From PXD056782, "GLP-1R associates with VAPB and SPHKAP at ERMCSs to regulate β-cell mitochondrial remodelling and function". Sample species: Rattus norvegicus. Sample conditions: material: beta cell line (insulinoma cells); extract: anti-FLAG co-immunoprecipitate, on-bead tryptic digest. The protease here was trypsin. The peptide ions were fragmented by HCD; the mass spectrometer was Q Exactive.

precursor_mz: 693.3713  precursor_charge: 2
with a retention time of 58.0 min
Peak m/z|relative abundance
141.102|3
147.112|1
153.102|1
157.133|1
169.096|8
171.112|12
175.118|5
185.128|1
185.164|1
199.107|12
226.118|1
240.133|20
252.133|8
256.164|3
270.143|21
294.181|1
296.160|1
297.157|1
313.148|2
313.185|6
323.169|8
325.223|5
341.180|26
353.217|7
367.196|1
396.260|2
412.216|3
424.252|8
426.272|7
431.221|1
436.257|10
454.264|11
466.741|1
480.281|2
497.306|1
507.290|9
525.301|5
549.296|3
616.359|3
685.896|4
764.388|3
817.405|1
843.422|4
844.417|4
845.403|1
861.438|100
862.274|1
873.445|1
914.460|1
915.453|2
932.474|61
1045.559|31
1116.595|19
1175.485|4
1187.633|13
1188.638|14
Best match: TPAALAPTNLSSSR
Posterior probability: 0.99
Other candidates: none close
Explained intensity: 92% | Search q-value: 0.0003 | Order not shown by the fragments: T1-P2, T8-N9, L10-S13
Matched peaks: 861.438 -> y8+, 932.474 -> y9+, 1045.559 -> y10+, 341.180 -> b4+, 270.143 -> b3+, 240.133 -> internal PAA, 1116.595 -> y11+, 1188.638 -> y12+ isotope, 1187.633 -> y12+, 199.107 -> b2+, 171.112 -> a2+, 454.264 -> b5+, 436.257 -> b5-H2O+, 507.290 -> b6-H2O+, 252.133 -> b3-H2O+, 424.252 -> internal PAALA, 323.169 -> b4-H2O+, 169.096 -> internal PA, 353.217 -> internal PAAL, 426.272 -> a5+, 313.185 -> a4+, 525.301 -> b6+, 175.118 -> y1+, 844.417 -> y8-NH3+, 843.422 -> y8-H2O+, 256.164 -> internal AAL, 764.388 -> y7+, 549.296 -> y5+, 141.102 -> internal PA-CO, 313.148 -> internal PTN, 915.453 -> y9-NH3+, 497.306 -> a6+, 431.221 -> y8++, 914.460 -> y9-H2O+, 466.741 -> y9++, 185.128 -> internal AL, 157.133 -> internal AL-CO